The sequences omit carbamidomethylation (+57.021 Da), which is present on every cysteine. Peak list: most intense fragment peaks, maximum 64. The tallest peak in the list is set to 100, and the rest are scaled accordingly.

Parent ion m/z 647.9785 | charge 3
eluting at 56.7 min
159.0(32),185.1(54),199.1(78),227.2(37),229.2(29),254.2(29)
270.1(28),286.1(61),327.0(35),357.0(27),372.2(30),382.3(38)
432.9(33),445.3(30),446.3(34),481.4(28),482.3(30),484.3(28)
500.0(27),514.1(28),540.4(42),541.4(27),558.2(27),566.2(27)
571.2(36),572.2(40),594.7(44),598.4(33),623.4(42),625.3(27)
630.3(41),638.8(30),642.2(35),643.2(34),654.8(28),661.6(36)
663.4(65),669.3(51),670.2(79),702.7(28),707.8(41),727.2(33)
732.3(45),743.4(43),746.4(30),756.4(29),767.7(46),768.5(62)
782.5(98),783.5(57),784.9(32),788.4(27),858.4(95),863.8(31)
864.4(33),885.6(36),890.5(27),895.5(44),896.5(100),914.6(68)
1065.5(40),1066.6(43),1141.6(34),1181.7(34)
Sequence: LLDDAMAADK(+8)SDEWFAK(+8)
Probability: 0.99
Modifications: a heavy SILAC label on K10 and a heavy SILAC label on K17
Molecular formula: C73[13C]12H128N16[15N]4O29S
Theoretical neutral mass: 1940.9161 Da
Share of listed intensity explained: 18%
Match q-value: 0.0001
Taxon: Homo sapiens
Residues the ladder does not order: M6-A8, S11-K17
Identified fragments: y7 890.5; y8^2 514.1; y9 1141.6; y9^2 571.2; y12^2 707.8; y13^2 743.4; y15^2 858.4; b2 227.2; b4^2 229.2; a2 199.1; imm W 159.0

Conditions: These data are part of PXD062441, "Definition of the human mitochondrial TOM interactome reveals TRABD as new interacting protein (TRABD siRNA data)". Sample source (organism): Homo sapiens. Conditions of this sample: strain: HEK293 Flp-In T-REx; material: whole cell lysate; medium: SILAC DMEM high glucose with 10% dialyzed FBS; time: 72 h after siRNA transfection; silac mix: TRABD siRNA versus non-targeting siRNA. The protein sample was treated with trypsin for digestion. Spectra from Orbitrap Ascend, fragmentation method HCD. Low-resolution MS/MS; allow 0.5 m/z on fragment masses.